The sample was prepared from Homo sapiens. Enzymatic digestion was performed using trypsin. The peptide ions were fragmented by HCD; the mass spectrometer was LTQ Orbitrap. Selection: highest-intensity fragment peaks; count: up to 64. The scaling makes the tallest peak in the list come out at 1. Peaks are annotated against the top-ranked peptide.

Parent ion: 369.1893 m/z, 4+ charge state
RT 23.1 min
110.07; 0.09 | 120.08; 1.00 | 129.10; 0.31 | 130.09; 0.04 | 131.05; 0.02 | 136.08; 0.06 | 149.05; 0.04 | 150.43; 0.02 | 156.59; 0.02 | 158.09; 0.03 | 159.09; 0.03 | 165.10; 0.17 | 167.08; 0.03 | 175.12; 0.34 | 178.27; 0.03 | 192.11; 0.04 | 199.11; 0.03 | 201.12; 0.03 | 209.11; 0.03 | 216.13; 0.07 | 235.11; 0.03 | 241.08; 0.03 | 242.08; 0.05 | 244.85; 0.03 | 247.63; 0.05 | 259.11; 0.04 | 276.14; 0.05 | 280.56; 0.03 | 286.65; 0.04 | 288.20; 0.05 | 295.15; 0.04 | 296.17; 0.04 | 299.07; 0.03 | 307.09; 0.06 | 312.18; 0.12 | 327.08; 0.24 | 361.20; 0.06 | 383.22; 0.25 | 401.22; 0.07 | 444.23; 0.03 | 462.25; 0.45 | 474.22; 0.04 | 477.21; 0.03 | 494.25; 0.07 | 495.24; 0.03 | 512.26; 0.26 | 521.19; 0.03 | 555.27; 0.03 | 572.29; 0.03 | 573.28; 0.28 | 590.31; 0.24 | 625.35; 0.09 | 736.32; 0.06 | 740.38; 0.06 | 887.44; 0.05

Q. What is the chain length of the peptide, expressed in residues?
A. Number of residues: 12.

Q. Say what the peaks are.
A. imm(H) (110.07) | imm(F) (120.08) | y2 2+ (156.59) | y1-NH3 (158.09) | y1 (175.12) | y3 2+ (192.11) | b2 (201.12) | int AH (209.11) | int SK (216.13) | y4-H2O 2+ (247.63) | y2-NH3 (295.15) | y2 (312.18) | y3 (383.22) | y7 2+ (444.23) | int SKEE (474.22) | y4-H2O (494.25) | y4-NH3 (495.24) | y4 (512.26) | int EEFD (521.19) | y5 (625.35) | y6 (740.38)

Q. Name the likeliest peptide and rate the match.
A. ISKEEFDLEAHR, firm